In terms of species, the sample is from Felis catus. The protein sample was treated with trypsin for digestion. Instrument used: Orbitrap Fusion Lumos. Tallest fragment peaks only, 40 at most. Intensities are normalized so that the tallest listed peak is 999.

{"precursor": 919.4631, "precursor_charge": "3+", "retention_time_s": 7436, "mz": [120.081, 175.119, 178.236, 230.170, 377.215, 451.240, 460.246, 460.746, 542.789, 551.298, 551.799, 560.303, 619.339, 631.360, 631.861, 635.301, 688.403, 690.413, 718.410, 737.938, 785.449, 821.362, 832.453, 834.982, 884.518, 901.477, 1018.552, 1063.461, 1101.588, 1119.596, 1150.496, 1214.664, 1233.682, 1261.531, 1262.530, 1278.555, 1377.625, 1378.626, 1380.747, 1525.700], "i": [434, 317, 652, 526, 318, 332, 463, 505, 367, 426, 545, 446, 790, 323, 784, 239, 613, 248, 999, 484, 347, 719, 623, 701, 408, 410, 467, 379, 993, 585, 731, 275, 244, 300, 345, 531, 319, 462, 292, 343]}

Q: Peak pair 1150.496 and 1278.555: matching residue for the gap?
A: Gap 128.059: glutamine (Q), residue mass 128.059.

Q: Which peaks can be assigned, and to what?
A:
- 175.119: y1
- 377.215: y3
- 635.301: y5
- 821.362: y7
- 1063.461: y9
- 1150.496: y10
- 1278.555: y11
- 1377.625: y12
- 619.339: b3
- 718.410: b4
- 832.453: b5
- 1018.552: b7
- 1119.596: b8
- 1261.531: y11-NH3
- 901.477: b6-H2O
- 1101.588: b8-H2O
- 1214.664: b9-H2O
- 690.413: a4
- 120.081: immonium F
- 230.170: cleaved tag
- 1262.530: y11-NH3 iso1
- 1378.626: y12 iso1

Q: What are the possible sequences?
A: (+229.16)-FQNVNSVTIFVQSNQGEEETTR (almost certain)

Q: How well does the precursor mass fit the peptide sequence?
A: Calculation gives m/z 919.4611, hence an error of +2.1 ppm.

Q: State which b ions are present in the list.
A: b3, b4, b5, b7 and b8.